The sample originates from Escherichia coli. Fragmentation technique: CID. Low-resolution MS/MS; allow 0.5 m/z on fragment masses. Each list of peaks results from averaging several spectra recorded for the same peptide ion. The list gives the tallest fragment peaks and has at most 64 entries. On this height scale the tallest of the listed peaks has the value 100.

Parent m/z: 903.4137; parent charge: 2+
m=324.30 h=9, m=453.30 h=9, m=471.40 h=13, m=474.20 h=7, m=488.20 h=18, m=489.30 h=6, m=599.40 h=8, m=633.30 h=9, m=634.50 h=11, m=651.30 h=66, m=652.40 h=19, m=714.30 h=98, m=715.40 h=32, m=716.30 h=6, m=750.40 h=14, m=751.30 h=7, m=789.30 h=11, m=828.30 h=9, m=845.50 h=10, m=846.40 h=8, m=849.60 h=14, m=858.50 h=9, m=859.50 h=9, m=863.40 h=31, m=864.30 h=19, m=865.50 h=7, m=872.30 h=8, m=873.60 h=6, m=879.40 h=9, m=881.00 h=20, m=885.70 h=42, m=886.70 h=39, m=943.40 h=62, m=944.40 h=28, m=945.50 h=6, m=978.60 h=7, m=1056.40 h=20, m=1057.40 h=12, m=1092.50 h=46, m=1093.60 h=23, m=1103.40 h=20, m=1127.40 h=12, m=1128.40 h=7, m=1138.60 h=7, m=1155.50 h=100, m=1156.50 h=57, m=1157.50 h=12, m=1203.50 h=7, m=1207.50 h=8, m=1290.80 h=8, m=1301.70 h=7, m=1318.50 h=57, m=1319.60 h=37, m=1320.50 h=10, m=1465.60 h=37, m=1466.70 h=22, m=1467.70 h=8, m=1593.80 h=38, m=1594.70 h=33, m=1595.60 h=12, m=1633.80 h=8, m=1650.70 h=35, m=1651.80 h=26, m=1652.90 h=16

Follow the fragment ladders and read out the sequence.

Precursor m/z 903.4137 at 2+ works out to 1804.813 Da neutral mass.

Reading from the C-terminal end, the y series starts at water plus a proton (19.018):
y? 488.20: +469.18 = a stretch of undetermined residues
y? 651.30: +163.10 = Y
y? 750.40: +99.10 = V
y? 863.40: +113.00 = L/I
y? 978.60: +115.20 = D
y? 1092.50: +113.90 = a mass that would fit N, or G + G
y? 1207.50: +115.00 = D
Final y -> MH+: 598.32 = a stretch of undetermined residues

b series, N-terminal residue first, counted from a proton (1.007):
b? 599.40: +598.39 = a stretch of undetermined residues
b? 714.30: +114.90 = D
b? 828.30: +114.00 = a mass that would fit N, or G + G
b? 943.40: +115.10 = D
b? 1056.40: +113.00 = L/I
b? 1155.50: +99.10 = V
b? 1318.50: +163.00 = Y
b? 1465.60: +147.10 = F
b? 1593.80: +128.20 = K/Q
b? 1650.70: +56.90 = G
Delta mass, final b ion to full peptide (MH+ minus water): 137.11 = H

Partial sequence: {598.39}D{114.00}DLVYF(K/Q)GH. I and L are not distinguished.

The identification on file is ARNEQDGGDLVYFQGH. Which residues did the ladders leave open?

ARNEQ weighs 598.282, for the gap of 598.39.
GG weighs 114.043, for the gap of 114.00.
Whole peptide: calculated 1804.813 Da, measured 1804.813.

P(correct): 99%
Fragment assignments: 453.30 [b4-18] | 488.20 [y4] | 489.30 [y4 isotope] | 599.40 [b5] | 633.30 [y5-18] | 651.30 [y5] | 652.40 [y5 isotope] | 714.30 [b6] | 715.40 [b6 isotope] | 750.40 [y6] | 751.30 [y6 isotope] | 828.30 [b8] | 863.40 [y7] | 864.30 [y7 isotope] | 943.40 [b9] | 944.40 [b9 isotope] | 978.60 [y8] | 1056.40 [b10] | 1057.40 [b10 isotope] | 1092.50 [y10] | 1093.60 [y10 isotope] | 1138.60 [b11-17] | 1155.50 [b11] | 1156.50 [b11 isotope] | 1207.50 [y11] | 1301.70 [b12-17] | 1318.50 [b12] | 1319.60 [b12 isotope] | 1465.60 [b13] | 1466.70 [b13 isotope] | 1593.80 [b14] | 1594.70 [b14 isotope] | 1633.80 [b15-17] | 1650.70 [b15] | 1651.80 [b15 isotope]